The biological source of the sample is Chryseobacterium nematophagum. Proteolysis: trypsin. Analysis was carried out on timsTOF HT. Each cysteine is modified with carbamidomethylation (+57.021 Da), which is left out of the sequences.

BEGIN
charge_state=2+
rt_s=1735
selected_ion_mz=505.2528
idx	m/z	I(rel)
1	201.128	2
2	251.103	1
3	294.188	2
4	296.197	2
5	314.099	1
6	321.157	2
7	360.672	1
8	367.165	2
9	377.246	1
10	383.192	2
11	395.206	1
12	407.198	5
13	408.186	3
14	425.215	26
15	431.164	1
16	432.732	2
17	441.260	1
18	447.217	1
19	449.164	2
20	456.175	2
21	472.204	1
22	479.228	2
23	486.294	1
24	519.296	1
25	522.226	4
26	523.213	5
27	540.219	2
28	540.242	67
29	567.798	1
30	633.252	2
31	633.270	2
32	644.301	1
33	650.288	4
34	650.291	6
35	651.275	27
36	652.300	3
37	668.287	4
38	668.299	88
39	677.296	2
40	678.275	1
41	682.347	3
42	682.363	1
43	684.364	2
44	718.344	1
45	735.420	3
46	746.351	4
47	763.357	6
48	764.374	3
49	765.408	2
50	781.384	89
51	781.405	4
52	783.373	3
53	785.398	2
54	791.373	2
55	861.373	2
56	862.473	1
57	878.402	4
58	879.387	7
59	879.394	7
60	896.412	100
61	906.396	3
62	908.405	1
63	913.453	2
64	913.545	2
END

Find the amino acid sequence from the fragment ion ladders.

The precursor ion (m/z 505.2528, charge 2+) has a neutral mass of 1008.491 Da.

From the C-terminus, the y series, with water plus one proton (19.018) as its origin:
y 425.215: +406.197 = a gap, not read here
y 540.242: +115.027 = D
y 668.299: +128.057 = Q
y 781.384: +113.085 = L/I
y 896.412: +115.028 = D
What is left from the last y ion to MH+: 113.09 = L/I

Putting the steps together: LDLQD[gap 406.197]. This is not a full sequence. Each L may be isoleucine.

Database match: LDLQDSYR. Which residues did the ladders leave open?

406.197 Da is SYR, whose residues add up to 406.196.
Total: 1008.488 Da calculated, 1008.491 Da from the precursor.

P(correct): 99%
Ion assignments: 251.103 (internal SY), 321.157 (y2-NH3), 408.186 (y3-NH3), 425.215 (y3), 472.204 (internal DLQD), 522.226 (y4-H2O), 523.213 (y4-NH3), 540.242 (y4), 650.288 (y5-H2O), 651.275 (y5-NH3), 668.299 (y5), 781.384 (y6), 878.402 (y7-H2O), 879.387 (y7-NH3), 896.412 (y7)